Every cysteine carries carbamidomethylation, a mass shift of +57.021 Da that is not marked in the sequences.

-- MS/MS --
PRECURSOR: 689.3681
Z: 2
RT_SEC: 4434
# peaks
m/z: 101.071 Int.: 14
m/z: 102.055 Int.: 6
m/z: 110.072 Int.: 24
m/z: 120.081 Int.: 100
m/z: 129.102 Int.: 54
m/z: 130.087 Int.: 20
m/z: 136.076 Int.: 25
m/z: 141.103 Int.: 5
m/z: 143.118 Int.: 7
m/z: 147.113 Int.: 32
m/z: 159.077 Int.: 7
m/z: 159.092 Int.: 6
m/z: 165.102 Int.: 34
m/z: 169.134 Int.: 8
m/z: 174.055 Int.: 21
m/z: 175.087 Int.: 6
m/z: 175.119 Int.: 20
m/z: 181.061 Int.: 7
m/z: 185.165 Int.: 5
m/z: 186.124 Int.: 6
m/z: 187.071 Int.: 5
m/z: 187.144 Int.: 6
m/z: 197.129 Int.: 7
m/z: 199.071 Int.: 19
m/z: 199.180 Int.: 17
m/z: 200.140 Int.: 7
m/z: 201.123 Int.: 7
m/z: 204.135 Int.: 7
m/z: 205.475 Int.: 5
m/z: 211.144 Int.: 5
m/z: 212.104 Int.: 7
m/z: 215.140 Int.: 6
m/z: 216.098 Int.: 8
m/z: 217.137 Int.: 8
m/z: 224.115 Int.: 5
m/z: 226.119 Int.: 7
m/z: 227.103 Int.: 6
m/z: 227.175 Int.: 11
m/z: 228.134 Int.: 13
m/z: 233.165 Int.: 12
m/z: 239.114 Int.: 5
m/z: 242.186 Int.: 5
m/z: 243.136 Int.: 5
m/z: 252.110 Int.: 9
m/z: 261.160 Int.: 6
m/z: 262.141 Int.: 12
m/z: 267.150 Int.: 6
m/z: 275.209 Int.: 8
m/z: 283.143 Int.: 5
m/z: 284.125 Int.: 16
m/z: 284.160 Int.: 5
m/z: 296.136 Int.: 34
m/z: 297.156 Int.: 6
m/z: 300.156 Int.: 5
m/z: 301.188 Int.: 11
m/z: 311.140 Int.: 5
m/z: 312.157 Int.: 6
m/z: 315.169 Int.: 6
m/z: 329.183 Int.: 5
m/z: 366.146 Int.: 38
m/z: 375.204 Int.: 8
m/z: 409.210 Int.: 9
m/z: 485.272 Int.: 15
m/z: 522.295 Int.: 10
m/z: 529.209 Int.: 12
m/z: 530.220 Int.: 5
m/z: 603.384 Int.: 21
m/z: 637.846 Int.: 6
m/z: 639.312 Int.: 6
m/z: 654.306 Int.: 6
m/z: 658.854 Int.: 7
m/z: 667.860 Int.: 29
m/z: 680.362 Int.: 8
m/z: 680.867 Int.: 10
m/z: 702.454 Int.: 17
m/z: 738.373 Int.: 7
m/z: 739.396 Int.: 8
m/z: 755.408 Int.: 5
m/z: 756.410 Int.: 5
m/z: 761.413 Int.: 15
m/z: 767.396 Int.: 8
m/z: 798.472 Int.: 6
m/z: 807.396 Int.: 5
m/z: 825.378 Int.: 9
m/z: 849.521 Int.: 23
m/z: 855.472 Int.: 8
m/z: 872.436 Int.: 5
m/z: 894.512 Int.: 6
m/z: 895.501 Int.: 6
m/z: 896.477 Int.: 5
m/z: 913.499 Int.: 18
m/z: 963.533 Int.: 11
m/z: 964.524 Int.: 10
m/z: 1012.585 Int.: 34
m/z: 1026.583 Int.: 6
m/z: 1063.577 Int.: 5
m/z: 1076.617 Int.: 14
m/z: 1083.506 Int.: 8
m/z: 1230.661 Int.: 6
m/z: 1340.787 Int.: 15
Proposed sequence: FW[Dioxidation]YFVSQLKK
Estimated probability: 90%
Mods: dioxidation on W2
Formula: C69H96N14O16
Monoisotopic mass: 1376.7129 Da
Cleavages seen: 7 of 9
Protein: Large ribosomal subunit protein eL20 (RPL18A, Q02543)
Residues whose order the peaks leave open: S6-L8
Fragment matches: immonium Q at 101.071, immonium F at 120.081, y1-H2O at 129.102, y1-NH3 at 130.087, immonium Y at 136.076, y1 at 147.113, immonium W at 159.092, y2 at 275.209, internal VSQ-H2O at 297.156, internal VSQ at 315.169, internal SQL at 329.183, b2 at 366.146, b3 at 529.209, y5 at 603.384, p-H2O++ at 680.362, p-H2O++ 13C at 680.867, y6 at 702.454, y7 at 849.521, y8 at 1012.585, y9 at 1230.661

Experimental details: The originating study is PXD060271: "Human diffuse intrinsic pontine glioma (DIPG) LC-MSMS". The sample was sourced from Homo sapiens. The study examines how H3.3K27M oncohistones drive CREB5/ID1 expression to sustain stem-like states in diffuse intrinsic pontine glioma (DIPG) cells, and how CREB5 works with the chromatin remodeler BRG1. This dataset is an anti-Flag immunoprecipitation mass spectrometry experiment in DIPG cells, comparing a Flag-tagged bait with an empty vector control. Sample conditions: material: cells; extract: anti-Flag immunoprecipitation. The peptides result from digestion with trypsin. MS2 spectra: HCD, acquired on Q Exactive HF.